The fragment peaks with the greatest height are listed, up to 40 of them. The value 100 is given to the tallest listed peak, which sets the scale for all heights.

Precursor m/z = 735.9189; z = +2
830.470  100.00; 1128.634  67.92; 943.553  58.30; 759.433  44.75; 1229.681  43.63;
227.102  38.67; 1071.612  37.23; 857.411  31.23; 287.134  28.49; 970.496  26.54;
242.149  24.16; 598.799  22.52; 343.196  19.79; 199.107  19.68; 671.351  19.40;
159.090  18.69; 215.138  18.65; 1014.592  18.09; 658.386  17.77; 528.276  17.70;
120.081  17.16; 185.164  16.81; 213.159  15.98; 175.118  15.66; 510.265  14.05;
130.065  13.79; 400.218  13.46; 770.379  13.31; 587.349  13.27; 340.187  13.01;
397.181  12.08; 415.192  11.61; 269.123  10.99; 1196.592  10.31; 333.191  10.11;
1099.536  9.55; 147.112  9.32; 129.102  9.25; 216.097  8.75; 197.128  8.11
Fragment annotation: y1 +R = 175.118, y5 = 587.349, y6 +A = 658.386, y7 +T = 759.433, y8 +A = 830.470, y9 +I = 943.553, y10 +A = 1014.592, y11 +G = 1071.612, y12 +G = 1128.634, y13 +T = 1229.681, b3 +GAI = 242.149, b4 +T = 343.196, b5 +G = 400.218, b7 +GA = 528.276, b7-18 = 510.265, internal VL-28 = 185.164, internal IT-18 = 197.128, internal VL = 213.159, internal IT = 215.138, internal TGG = 216.097, internal TGGA = 287.134
Top candidate: GAITGGAIATAAEVLR
Match probability: 0.99
Modifications: none
Formula: C63H111N19O21
Theoretical neutral mass: 1469.8202 Da
Mass error: +2.1 ppm
Bonds covered: 10 of 15
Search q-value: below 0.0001
Observed mass: 1469.823 Da
Order not fixed by the main ion series: G1-I3, A12-L15

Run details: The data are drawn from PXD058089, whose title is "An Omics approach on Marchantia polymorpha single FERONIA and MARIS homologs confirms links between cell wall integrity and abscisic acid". The sample was sourced from Marchantia polymorpha. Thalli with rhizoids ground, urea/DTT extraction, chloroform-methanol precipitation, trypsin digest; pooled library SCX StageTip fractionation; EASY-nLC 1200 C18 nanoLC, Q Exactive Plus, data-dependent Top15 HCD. Conditions of this sample: run type: fraction series; material: thallus with rhizoids; pooled conditions: Tak-1, Tak-2, Mpfer-1, Mpmri-1; extract: strong cation exchange fractionation; fraction: SCX fraction 8. The protease here was trypsin. Fragment spectra were generated by HCD and measured on Q Exactive Plus.